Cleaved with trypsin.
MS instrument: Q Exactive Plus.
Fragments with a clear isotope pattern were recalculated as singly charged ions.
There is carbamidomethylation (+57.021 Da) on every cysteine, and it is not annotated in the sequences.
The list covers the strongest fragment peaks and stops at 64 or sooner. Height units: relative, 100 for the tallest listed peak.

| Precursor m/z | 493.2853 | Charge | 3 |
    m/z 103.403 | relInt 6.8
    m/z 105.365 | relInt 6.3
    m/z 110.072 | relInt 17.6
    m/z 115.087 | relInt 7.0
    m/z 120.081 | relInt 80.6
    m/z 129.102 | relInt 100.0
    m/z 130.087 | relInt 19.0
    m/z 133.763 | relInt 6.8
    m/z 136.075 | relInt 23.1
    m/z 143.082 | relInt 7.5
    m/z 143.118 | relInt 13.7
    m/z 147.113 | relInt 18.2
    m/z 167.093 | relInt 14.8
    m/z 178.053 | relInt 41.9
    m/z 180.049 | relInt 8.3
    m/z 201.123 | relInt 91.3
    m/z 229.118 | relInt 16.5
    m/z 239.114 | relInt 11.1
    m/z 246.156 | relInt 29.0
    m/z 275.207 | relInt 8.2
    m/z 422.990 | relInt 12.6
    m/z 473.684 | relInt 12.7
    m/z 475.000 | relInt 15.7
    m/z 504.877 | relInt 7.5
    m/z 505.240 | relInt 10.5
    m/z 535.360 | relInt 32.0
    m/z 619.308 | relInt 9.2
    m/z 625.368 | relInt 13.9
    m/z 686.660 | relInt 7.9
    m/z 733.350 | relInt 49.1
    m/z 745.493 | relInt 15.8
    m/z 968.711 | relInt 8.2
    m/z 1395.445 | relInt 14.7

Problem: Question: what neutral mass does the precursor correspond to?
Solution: Neutral mass: 1476.834 Da; formula: (m/z − 1.00728) × 3.

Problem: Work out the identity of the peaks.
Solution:
120.081	imm. F
129.102	y1-H2O
130.087	y1-NH3
147.113	y1
201.123	a2
229.118	b2
275.207	y2
505.240	int FDKN
535.360	y4
619.308	b5
625.368	y10 2+
733.350	b6
745.493	y6

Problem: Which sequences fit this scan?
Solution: DLFDKNPLLFKK [99%]

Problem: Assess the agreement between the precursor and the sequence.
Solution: The m/z calculates to 493.2853, so the error is 0.0 ppm.